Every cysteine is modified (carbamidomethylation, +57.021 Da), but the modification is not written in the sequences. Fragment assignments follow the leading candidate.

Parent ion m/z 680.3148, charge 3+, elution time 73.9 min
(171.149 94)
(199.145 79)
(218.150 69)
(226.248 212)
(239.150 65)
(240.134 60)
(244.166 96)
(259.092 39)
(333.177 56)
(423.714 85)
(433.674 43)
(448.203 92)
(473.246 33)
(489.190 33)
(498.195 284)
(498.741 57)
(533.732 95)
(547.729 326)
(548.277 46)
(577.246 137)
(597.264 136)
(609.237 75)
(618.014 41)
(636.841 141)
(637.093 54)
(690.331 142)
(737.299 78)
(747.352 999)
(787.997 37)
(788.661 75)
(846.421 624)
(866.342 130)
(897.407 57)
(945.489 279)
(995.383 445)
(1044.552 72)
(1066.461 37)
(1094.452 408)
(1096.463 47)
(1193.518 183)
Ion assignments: 218.150: y2; 333.177: y3; 448.203: y4; 577.246: y5; 690.331: y6; 747.352: y7; 846.421: y8; 423.714: y8²⁺; 945.489: y9; 473.246: y9²⁺; 1044.552: y10; 609.237: b5; 737.299: b6; 866.342: b7; 433.674: b7²⁺; 995.383: b8; 498.195: b8²⁺; 1094.452: b9; 547.729: b9²⁺; 1193.518: b10; 597.264: b10²⁺; 897.407: b8-H3PO4; 489.190: b8-H2O²⁺; 498.741: b9-H3PO4²⁺; 548.277: b10-H3PO4²⁺; 1066.461: a9; 171.149: internal VV-CO; 199.145: internal VV; 259.092: internal EE
Possible identities: {"ARS[Phospho]VDQEEVVVGLEDDAK": "99%"}
Modified residues: phosphorylation on S3
Precursor mass error: -1.5 ppm
Bond coverage: 12 of 17

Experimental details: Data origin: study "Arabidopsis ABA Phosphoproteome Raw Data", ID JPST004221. The sample was taken from Arabidopsis thaliana. Sample conditions: strain: Col-0; genotype: wild type; material: root; treatment: abscisic acid (ABA); dose: 50 µM; time: 0 min; extract: phosphopeptide enrichment (HAMMOC). Proteins were proteolysed with trypsin. Setup: Q Exactive, HCD.